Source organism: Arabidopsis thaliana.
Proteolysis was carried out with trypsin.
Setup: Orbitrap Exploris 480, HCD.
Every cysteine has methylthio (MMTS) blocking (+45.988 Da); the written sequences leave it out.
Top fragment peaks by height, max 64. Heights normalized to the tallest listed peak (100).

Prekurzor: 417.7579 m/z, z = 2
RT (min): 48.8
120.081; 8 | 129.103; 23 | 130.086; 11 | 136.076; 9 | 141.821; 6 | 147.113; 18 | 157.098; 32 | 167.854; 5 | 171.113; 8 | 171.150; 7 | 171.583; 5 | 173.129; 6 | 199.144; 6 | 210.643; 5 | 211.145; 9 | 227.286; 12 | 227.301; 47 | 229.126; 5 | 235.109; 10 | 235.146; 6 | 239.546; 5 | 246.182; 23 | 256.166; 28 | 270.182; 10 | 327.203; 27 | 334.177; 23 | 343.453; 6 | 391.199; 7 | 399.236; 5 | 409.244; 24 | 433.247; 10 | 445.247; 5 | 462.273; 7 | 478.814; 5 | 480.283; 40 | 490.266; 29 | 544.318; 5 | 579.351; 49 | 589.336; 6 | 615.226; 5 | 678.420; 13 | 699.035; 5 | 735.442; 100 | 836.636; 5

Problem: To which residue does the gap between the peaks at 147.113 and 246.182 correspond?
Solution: The observed gap, 99.069, agrees with the residue mass of valine (V), 99.068.

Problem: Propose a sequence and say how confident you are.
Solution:
1) VGVVAYVK (prob. 99%)

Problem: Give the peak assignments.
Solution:
- y1, 147.113
- y2, 246.182
- y3, 409.244
- y4, 480.283
- y5, 579.351
- y6, 678.420
- y7, 735.442
- b2, 157.098
- b3, 256.166
- b6, 589.336
- y1-NH3, 130.086
- y4-H2O, 462.273
- a2, 129.103
- VA internal, 171.113
- VV-CO internal, 171.150
- VV internal, 199.144
- AY internal, 235.109
- VVA internal, 270.182
- GVVA internal, 327.203
- VAY internal, 334.177
- VVAY internal, 433.247
- Imm-Y, 136.076

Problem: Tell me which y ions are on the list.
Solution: y1, y2, y3, y4, y5, y6 and y7.